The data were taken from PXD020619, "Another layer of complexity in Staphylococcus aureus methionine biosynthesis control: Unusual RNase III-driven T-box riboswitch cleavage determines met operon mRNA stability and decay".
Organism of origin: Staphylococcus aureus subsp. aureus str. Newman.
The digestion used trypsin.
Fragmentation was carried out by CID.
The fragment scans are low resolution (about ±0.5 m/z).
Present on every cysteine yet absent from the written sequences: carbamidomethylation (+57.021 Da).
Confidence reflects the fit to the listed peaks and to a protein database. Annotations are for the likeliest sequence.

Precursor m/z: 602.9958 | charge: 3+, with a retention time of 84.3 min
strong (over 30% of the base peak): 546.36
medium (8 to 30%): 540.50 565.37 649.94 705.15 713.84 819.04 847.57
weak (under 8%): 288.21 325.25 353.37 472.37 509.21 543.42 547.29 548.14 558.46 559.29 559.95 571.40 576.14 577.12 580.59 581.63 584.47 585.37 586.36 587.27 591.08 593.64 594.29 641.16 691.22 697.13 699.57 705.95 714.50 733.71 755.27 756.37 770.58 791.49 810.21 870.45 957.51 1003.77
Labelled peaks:
mz,ion
576.14,y11^2
649.94,y12^2
713.84,y13^2
770.58,y14^2
819.04,y15^2
847.57,y16^2
565.37,y16^3
705.15,y13-H2O^2
540.50,y15-H2O^3
Putative peptide: LGPLQFGHSNGQVFLGK[Label:13C(6)15N(2)]
Assignment confidence: 0.99
Modified residues: a heavy SILAC label on K17 | Chemical formula: C77[13C]6H127N21[15N]2O22 | Calculated mass: 1805.9668 Da | Error: -0.7 ppm | Protein match: ATP-dependent zinc metalloprotease FtsH (ftsH, A0A0H3KEJ6) | Protein's organism: Staphylococcus aureus | Order not shown by the fragments: G7-K17